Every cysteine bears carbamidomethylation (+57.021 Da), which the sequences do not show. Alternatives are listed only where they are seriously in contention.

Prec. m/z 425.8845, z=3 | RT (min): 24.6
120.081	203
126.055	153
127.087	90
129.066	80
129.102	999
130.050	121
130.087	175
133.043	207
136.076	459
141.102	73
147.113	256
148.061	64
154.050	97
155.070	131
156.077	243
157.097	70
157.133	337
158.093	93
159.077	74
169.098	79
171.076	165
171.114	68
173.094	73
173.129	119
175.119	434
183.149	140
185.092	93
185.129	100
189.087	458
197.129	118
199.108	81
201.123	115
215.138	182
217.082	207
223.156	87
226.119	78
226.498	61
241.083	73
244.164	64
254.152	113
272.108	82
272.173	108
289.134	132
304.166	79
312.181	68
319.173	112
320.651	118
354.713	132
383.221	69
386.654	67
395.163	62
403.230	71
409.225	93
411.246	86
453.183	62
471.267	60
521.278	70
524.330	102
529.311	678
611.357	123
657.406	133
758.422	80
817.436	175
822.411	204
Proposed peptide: SEELCKPIGSR
Probability correct: 0.99
Mods: only the fixed ones; Chemical formula: C52H90N16O19S; Calculated monoisotopic mass: 1274.6289 Da; Backbone bonds with an ion: 6 of 10; From protein: E1 ubiquitin-activating enzyme (UBA1, A0ABP0AVP2); Position in protein: 411-421; Precursor neutral mass: 1274.632 Da; Order not shown by the fragments: S1-E2, E3-L4, P7-I8, G9-S10
Marked peaks:
120.081	203 unknown
126.055	153 unknown
127.087	90 unknown
129.066	80 unknown
129.102	999 unknown
130.050	121 unknown
130.087	175 unknown
133.043	207 imm C(cam)
136.076	459 unknown
141.102	73 unknown
147.113	256 unknown
148.061	64 unknown
154.050	97 unknown
155.070	131 unknown
156.077	243 unknown
157.097	70 unknown
157.133	337 unknown
158.093	93 y1-NH3
159.077	74 unknown
169.098	79 unknown
171.076	165 unknown
171.114	68 unknown
173.094	73 unknown
173.129	119 unknown
175.119	434 y1
183.149	140 unknown
185.092	93 unknown
185.129	100 unknown
189.087	458 a2
197.129	118 unknown
199.108	81 unknown
201.123	115 unknown
215.138	182 unknown
217.082	207 b2
223.156	87 unknown
226.119	78 unknown
226.498	61 unknown
241.083	73 unknown
244.164	64 unknown
254.152	113 unknown
272.108	82 unknown
272.173	108 unknown
289.134	132 unknown
304.166	79 unknown
312.181	68 unknown
319.173	112 y3
320.651	118 unknown
354.713	132 unknown
383.221	69 unknown
386.654	67 unknown
395.163	62 unknown
403.230	71 unknown
409.225	93 y7++
411.246	86 unknown
453.183	62 unknown
471.267	60 unknown
521.278	70 y9-H2O++
524.330	102 unknown
529.311	678 y5
611.357	123 unknown
657.406	133 y6
758.422	80 unknown
817.436	175 y7
822.411	204 unknown

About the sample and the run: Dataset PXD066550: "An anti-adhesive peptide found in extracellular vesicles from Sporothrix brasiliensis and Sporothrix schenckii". The sample was obtained from Sporothrix sp. The peptides result from digestion with trypsin. Data were collected with HCD fragmentation on Orbitrap Exploris 480.